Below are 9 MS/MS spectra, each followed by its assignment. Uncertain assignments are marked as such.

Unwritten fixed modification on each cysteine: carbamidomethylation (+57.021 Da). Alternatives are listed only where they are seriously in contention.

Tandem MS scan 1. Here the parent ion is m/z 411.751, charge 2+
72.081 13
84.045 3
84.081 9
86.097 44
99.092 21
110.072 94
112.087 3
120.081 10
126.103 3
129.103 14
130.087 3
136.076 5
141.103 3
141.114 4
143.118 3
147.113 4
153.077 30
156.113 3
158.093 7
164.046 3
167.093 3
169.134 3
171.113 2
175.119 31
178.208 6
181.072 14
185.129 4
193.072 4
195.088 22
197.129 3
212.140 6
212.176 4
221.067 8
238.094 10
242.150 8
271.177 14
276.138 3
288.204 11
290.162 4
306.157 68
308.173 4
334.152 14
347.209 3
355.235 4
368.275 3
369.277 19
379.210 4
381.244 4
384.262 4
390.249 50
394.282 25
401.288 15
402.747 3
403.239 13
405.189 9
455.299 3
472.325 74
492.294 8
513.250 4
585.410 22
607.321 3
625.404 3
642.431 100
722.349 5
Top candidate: [+42.0106]-HGIAILR selected as M+1, probable
Fragment ions: 175.12 is y1, 288.20 is y2, 401.29 is y3, 472.33 is y4, 585.41 is y5, 642.43 is y6, 158.09 is y1-17, 271.18 is y2-17, 384.26 is y3-17, 455.30 is y4-17, 625.40 is y6-17, 143.12 is int. GI-28, 171.11 is int. GI, 185.13 is int. IA, 242.15 is int. GIA, 355.24 is int. GIAI, 86.10 is immonium L/I, 110.07 is immonium H, 112.09 is immonium R-17

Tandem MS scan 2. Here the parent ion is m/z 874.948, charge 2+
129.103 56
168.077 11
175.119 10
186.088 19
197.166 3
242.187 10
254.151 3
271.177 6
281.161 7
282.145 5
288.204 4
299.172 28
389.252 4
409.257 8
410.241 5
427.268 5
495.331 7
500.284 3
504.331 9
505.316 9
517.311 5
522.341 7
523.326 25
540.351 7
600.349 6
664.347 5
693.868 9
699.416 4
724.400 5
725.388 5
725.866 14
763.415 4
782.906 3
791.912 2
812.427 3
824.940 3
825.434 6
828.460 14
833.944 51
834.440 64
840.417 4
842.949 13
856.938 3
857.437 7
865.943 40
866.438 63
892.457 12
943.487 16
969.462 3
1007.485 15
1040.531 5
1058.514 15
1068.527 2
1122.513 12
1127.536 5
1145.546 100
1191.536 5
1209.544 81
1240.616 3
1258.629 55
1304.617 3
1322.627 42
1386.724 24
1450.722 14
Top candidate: QGIKISDDEVM[+15.9949]QTIR, confident
Fragment ions: 175.12 is y1, 288.20 is y2, 389.25 is y3, 517.31 is y4, 664.35 is y5, 763.42 is y6, 892.46 is y7, 1007.49 is y8, 1122.51 is y9, 1209.54 is y10, 1322.63 is y11, 1450.72 is y12, 725.87 is y12^2, 186.09 is b2, 299.17 is b3, 427.27 is b4, 540.35 is b5, 857.44 is b8, 500.28 is y4-17, 600.35 is y5-64, 699.42 is y6-64, 828.46 is y7-64, 943.49 is y8-64, 1058.51 is y9-64, 1145.55 is y10-64, 1191.54 is y10-18, 1258.63 is y11-64, 1304.62 is y11-18, 1386.72 is y12-64, 693.87 is y12-64^2, 168.08 is b2-18, 281.16 is b3-18, 282.15 is b3-17, 409.26 is b4-18, 410.24 is b4-17, 522.34 is b5-18, 523.33 is b5-17, 724.40 is b7-18, 725.39 is b7-17, 840.42 is b8-17, 969.46 is b9-17, 1068.53 is b10-17, 271.18 is a3, 842.95 is precursor-64^2, 865.94 is precursor-18^2, 866.44 is precursor-17^2, 242.19 is int. IK

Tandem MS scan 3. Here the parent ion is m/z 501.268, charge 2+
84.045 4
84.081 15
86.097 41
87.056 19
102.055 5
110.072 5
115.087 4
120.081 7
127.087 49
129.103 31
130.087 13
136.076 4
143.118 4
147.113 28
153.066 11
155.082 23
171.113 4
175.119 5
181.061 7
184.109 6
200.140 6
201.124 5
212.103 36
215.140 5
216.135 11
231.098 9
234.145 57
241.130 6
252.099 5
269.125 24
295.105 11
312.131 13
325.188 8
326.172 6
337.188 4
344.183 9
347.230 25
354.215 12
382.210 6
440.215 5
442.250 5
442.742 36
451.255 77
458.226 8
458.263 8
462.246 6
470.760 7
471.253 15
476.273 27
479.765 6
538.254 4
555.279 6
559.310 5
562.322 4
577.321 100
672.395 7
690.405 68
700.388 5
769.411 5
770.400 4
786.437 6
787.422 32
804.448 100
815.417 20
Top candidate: [+42.0106]-GPNLTEISK selected as M+1, probable
Fragment ions: 147.11 is y1, 234.15 is y2, 347.23 is y3, 476.27 is y4, 577.32 is y5, 690.41 is y6, 804.45 is y7, 451.26 is y8^2, 129.10 is y1-18, 130.09 is y1-17, 216.14 is y2-18, 458.26 is y4-18, 559.31 is y5-18, 672.40 is y6-18, 786.44 is y7-18, 787.42 is y7-17, 442.25 is y8-18^2, 442.74 is y8-17^2, 184.11 is int. PN-28, 201.12 is int. IS, 212.10 is int. PN, 215.14 is int. LT, 231.10 is int. TE, 325.19 is int. PNL, 326.17 is int. LTE-18, 344.18 is int. LTE, 458.23 is int. NLTE, 555.28 is int. PNLTE, 84.05 is immonium E-18, 84.08 is immonium K-17, 86.10 is immonium L/I, 87.06 is immonium N, 102.06 is immonium E

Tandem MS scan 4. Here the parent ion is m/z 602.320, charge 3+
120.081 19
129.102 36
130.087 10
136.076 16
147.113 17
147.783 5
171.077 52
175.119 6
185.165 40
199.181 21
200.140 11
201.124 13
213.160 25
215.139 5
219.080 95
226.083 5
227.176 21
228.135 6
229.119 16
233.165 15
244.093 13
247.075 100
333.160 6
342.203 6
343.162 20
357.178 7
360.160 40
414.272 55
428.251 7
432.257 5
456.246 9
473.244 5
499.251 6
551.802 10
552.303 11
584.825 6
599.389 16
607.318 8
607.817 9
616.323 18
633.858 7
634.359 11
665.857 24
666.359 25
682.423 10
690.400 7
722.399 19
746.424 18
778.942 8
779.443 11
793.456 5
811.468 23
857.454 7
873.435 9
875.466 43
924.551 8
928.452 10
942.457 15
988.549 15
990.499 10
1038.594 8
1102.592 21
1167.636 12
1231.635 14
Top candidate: DMLLVENIEM[+15.9949]GKPGLK selected as M+2, confident
Fragment ions: 147.11 is y1, 414.27 is y4, 599.39 is y6, 746.42 is y7, 875.47 is y8, 988.55 is y9, 1102.59 is y10, 551.80 is y10^2, 1231.64 is y11, 616.32 is y11^2, 665.86 is y12^2, 722.40 is y13^2, 778.94 is y14^2, 247.08 is b2, 360.16 is b3, 473.24 is b4, 129.10 is y1-18, 130.09 is y1-17, 682.42 is y7-64, 811.47 is y8-64, 857.45 is y8-18, 924.55 is y9-64, 1038.59 is y10-64, 1167.64 is y11-64, 607.32 is y11-18^2, 633.86 is y12-64^2, 690.40 is y13-64^2, 219.08 is a2, 185.17 is int. LV-28, 199.18 is int. LL-28, 200.14 is int. NI-28, 201.12 is int. VE-28, 213.16 is int. LV, 226.08 is int. EN-18, 227.18 is int. LL, 228.14 is int. NI, 229.12 is int. VE, 244.09 is int. EN, 333.16 is int. M[+15.9949]GK, 342.20 is int. LVE, 343.16 is int. VEN, 357.18 is int. ENI, 456.25 is int. LVEN, 552.30 is y10^2 isotope, 607.82 is y11-18^2 isotope, 634.36 is y12-64^2 isotope, 666.36 is y12^2 isotope, 779.44 is y14^2 isotope

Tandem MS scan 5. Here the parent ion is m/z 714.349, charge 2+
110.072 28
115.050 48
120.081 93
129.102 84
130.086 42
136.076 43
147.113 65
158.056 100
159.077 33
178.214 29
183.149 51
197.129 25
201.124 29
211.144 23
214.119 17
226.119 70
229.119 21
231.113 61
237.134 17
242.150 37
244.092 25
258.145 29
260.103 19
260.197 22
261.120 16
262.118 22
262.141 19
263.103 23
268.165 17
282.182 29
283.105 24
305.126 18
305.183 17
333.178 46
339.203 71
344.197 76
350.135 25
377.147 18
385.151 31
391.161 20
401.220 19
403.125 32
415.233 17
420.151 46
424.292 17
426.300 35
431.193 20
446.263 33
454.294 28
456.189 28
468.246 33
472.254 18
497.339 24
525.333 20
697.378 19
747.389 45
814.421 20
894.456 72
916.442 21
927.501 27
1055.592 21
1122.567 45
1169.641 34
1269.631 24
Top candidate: no peptide assigned

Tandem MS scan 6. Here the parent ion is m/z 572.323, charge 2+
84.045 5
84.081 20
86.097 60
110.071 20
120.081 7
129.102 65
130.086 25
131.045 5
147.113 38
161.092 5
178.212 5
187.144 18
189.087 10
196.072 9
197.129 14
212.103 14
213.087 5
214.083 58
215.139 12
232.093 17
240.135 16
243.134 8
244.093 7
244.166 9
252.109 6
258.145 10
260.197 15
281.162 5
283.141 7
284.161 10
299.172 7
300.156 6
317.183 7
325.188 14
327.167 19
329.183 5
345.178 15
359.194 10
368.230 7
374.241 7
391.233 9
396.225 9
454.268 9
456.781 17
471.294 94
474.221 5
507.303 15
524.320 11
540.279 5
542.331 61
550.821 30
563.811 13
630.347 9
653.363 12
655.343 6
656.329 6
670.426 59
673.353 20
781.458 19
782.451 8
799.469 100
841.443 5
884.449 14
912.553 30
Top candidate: [+42.0106]-STIEKAPNIK selected as M+1, probable
Fragment ions: 147.11 is y1, 260.20 is y2, 374.24 is y3, 471.29 is y4, 542.33 is y5, 670.43 is y6, 799.47 is y7, 912.55 is y8, 456.78 is y8^2, 507.30 is y9^2, 129.10 is y1-18, 130.09 is y1-17, 454.27 is y4-17, 781.46 is y7-18, 391.23 is y7-18^2, 213.09 is b2-18, 187.14 is int. TI-28, 197.13 is int. TI-18, 212.10 is int. PN, 215.14 is int. TI, 240.14 is int. EK-18, 243.13 is int. IE, 258.15 is int. EK, 283.14 is int. APN, 325.19 is int. PNI, 329.18 is int. EKA, 396.23 is int. APNI, 84.05 is immonium E-18, 84.08 is immonium K-17, 86.10 is immonium L/I, 782.45 is y7-18 isotope

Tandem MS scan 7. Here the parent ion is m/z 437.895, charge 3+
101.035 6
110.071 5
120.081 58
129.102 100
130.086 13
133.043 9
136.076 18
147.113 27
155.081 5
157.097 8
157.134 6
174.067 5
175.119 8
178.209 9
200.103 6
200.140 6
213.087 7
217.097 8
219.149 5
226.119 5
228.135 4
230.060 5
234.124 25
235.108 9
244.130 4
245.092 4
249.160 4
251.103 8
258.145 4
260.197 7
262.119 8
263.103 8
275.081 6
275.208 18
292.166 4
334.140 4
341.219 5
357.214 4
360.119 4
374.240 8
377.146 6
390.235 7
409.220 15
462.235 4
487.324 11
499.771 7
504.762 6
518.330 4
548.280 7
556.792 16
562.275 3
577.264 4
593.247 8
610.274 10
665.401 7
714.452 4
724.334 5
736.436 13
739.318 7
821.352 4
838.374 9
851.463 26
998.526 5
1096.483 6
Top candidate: [+42.0106]-GVNFDAFKDKK selected as M+1, probable
Fragment ions: 147.11 is y1, 275.21 is y2, 390.24 is y3, 518.33 is y4, 665.40 is y5, 736.44 is y6, 851.46 is y7, 998.53 is y8, 499.77 is y8^2, 556.79 is y9^2, 129.10 is y1-18, 130.09 is y1-17, 548.28 is y9-17^2, 334.14 is int. FDA, 377.15 is int. NFD, 462.24 is int. DAFK, 120.08 is immonium F

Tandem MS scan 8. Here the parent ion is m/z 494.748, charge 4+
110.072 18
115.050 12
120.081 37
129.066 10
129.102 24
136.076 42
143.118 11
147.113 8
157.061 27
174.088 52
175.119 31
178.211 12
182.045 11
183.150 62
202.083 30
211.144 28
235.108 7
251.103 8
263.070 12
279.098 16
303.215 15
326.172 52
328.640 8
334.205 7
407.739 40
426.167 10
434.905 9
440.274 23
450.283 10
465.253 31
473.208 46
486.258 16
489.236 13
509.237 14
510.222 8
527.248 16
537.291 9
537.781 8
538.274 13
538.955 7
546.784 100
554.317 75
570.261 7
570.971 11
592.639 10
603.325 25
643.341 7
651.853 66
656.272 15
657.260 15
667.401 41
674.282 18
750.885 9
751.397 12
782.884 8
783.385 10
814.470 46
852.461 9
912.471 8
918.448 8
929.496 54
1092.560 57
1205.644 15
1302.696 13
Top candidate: NSPIDM[+15.9949]PLYDFINHKR, confident
Fragment ions: 175.12 is y1, 303.22 is y2, 440.27 is y3, 554.32 is y4, 667.40 is y5, 334.21 is y5^2, 814.47 is y6, 407.74 is y6^2, 929.50 is y7, 465.25 is y7^2, 1092.56 is y8, 546.78 is y8^2, 1205.64 is y9, 603.33 is y9^2, 1302.70 is y10, 651.85 is y10^2, 434.91 is y10^3, 782.88 is y12^2, 202.08 is b2, 527.25 is b5, 674.28 is b6, 537.29 is y4-17, 912.47 is y7-17, 537.78 is y8-18^2, 538.27 is y8-17^2, 643.34 is y10-17^2, 750.89 is y12-64^2, 509.24 is b5-18, 510.22 is b5-17, 656.27 is b6-18, 657.26 is b6-17, 174.09 is a2, 183.15 is int. PI-28, 211.14 is int. PI, 251.10 is int. YD-28, 263.07 is int. DM[+15.9949], 279.10 is int. YD, 326.17 is int. PID, 426.17 is int. YDF, 473.21 is int. PIDM[+15.9949], 489.24 is int. PLYD, 570.26 is int. PIDM[+15.9949]P, 110.07 is immonium H, 120.08 is immonium F, 136.08 is immonium Y, 751.40 is y12-64^2 isotope, 783.39 is y12^2 isotope

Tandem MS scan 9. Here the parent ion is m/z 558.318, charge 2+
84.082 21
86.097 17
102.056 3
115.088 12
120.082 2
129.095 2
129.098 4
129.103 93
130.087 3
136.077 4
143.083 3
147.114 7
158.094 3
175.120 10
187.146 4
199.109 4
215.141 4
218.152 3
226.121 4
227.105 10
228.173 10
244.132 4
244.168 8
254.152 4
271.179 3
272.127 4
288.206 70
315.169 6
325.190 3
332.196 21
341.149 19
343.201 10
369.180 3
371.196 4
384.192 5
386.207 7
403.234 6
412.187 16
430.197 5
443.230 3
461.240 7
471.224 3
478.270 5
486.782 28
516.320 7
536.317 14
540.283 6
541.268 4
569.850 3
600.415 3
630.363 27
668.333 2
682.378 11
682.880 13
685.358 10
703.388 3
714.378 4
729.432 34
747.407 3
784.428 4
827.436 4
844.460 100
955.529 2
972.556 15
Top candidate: [+42.0106]-VKDVNLDLR selected as M+2, probable
Fragment ions: 175.12 is y1, 288.21 is y2, 403.23 is y3, 516.32 is y4, 630.36 is y5, 729.43 is y6, 844.46 is y7, 972.56 is y8, 486.78 is y8^2, 158.09 is y1-17, 271.18 is y2-17, 386.21 is y3-17, 827.44 is y7-17, 955.53 is y8-17, 478.27 is y8-17^2, 244.13 is int. KD, 343.20 is int. KDV, 84.08 is immonium K-17, 86.10 is immonium L/I

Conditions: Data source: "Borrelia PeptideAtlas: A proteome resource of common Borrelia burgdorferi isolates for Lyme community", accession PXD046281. This one is from Borreliella burgdorferi.